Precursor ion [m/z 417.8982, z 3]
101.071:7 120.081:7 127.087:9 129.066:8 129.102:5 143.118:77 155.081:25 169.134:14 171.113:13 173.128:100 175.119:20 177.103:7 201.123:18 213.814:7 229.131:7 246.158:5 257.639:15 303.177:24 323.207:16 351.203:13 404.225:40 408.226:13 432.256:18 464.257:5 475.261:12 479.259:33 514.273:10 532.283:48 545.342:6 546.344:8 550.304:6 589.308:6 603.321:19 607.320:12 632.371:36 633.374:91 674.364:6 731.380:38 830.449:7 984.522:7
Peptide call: GIPGPVGAAGATGAR
Confidence: secure, 99%
Share of listed intensity explained: 56%
Protein's organism: Homo sapiens
Order taken from the database: G1-I2
Fragment matches: [(175.119, "y_1"), (246.158, "y_2"), (303.177, "y_3"), (404.225, "y_4"), (475.261, "y_5"), (532.283, "y_6"), (603.321, "y_7"), (674.364, "y_8"), (731.380, "y_9"), (830.449, "y_10"), (464.257, "y_11++"), (984.522, "y_12"), (171.113, "b_2"), (229.131, "y_2-NH3"), (514.273, "y_6-H2O"), (257.639, "y_6-H2O++"), (143.118, "a_2"), (101.071, "internal GA-CO"), (127.087, "internal PG-CO"), (129.066, "internal GA"), (155.081, "internal PG"), (351.203, "internal PGPV"), (408.226, "internal PGPVG"), (479.259, "internal PGPVGA")]

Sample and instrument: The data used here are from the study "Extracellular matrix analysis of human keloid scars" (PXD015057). The sample was taken from Homo sapiens. Sample details: material: dermis (de-epithelialized skin); extract: 4 M guanidine hydrochloride (integral ECM fraction). The proteins had been digested by trypsin. Data were collected on Q Exactive.